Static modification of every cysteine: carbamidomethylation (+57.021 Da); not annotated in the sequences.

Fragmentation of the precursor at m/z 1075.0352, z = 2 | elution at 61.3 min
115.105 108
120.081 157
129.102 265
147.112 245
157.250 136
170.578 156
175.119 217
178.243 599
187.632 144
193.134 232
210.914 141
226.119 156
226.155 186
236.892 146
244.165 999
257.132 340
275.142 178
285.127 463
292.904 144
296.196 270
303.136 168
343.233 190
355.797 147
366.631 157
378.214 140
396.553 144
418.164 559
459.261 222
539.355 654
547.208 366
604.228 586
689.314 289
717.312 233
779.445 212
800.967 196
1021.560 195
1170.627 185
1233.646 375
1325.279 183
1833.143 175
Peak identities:
* 147.112 = y1 +K
* 244.165 = y2 +P
* 343.233 = y3 +V
* 539.355 = y5 +PV
* 1170.627 = y10
* 303.136 = b2 +[+42.0106]-M[+15.9949]L
* 418.164 = b3 +D
* 547.208 = b4 +E
* 604.228 = b5 +G
* 717.312 = b6 +I
* 129.102 = y1-H2O
* 226.155 = y2-H2O
* 285.127 = b2-H2O
* 275.142 = a2
* 689.314 = a6
* 296.196 = PVV internal
* 459.261 = YPVV internal
* 120.081 = imm(F)
Match: [+42.0106]-M[+15.9949]LDEGIYVTGFYYPVVPK, probable
Modifications: acetylation on the N-terminus and oxidation on M1
Elemental formula: C103H149N19O29S
Calculated monoisotopic mass: 2148.0489 Da
Error: +3.2 ppm
Explained intensity: 58%
Bond coverage: 10 of 17
Protein match: 2-amino-3-ketobutyrate coenzyme A ligase (kbl, A0A2G9II59)
Position in protein: 342-359
Precursor neutral mass: 2148.056 Da

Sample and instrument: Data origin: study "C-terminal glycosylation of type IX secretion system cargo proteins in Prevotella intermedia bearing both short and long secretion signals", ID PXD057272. organism=Prevotella intermedia ATCC 25611 = DSM 20706. Experimental condition: strain: ATCC 25611; medium: brain-heart infusion and tryptic soy broth with hemin, vitamin K and cysteine; time: 24 h growth. The peptides result from digestion with trypsin. Spectra from Orbitrap Fusion Lumos.